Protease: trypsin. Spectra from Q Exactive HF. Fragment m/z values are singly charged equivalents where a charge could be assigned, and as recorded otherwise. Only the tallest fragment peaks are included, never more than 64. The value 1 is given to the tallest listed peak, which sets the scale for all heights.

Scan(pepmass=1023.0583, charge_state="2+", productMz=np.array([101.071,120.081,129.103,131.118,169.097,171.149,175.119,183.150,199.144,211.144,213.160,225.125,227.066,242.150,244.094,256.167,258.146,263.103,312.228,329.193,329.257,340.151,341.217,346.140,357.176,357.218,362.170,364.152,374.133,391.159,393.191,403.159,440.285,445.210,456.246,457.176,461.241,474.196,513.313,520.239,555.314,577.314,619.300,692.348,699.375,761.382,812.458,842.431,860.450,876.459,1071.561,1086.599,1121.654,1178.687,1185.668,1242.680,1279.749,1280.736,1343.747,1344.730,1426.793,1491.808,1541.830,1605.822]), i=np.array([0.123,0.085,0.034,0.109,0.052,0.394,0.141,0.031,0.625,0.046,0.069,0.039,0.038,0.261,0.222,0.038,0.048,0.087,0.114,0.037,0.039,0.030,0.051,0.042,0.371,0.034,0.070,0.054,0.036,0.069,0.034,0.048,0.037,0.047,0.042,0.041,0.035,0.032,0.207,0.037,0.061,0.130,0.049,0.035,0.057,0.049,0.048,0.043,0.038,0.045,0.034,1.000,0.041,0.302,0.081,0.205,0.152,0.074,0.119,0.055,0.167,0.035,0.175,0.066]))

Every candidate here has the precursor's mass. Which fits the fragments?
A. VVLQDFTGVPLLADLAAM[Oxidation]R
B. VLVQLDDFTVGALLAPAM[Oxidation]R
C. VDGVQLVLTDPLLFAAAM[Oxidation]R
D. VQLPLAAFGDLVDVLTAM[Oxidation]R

It is A, VVLQDFTGVPLLADLAAM[Oxidation]R. Ion matches (b and y): 15 for A, 6 for B, 2 for C and 3 for D.

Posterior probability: 99%
Peak assignments: 175.119 is y1, 393.191 is y3, 577.314 is y5, 692.348 is y6, 876.459 is y8, 1086.599 is y10, 1185.668 is y11, 1242.680 is y12, 1343.747 is y13, 1605.822 is y15, 199.144 is b2, 312.228 is b3, 440.285 is b4, 555.314 is b5, 860.450 is b8, 329.193 is y3-CH4SO, 513.313 is y5-CH4SO, 699.375 is y7-CH4SO, 812.458 is y8-CH4SO, 1178.687 is y12-CH4SO, 1541.830 is y15-CH4SO, 842.431 is b8-H2O, 171.149 is a2, 183.150 is internal PL-CO, 211.144 is internal PL, 213.160 is internal VL, 242.150 is internal LQ, 244.094 is internal QD, 256.167 is internal LAA, 258.146 is internal TGV, 263.103 is internal DF, 341.217 is internal VLQ, 346.140 is internal DFT-H2O, 357.176 is internal LQD, 364.152 is internal DFT, 391.159 is internal QDF, 456.246 is internal VLQD, 101.071 is imm(Q), 120.081 is imm(F)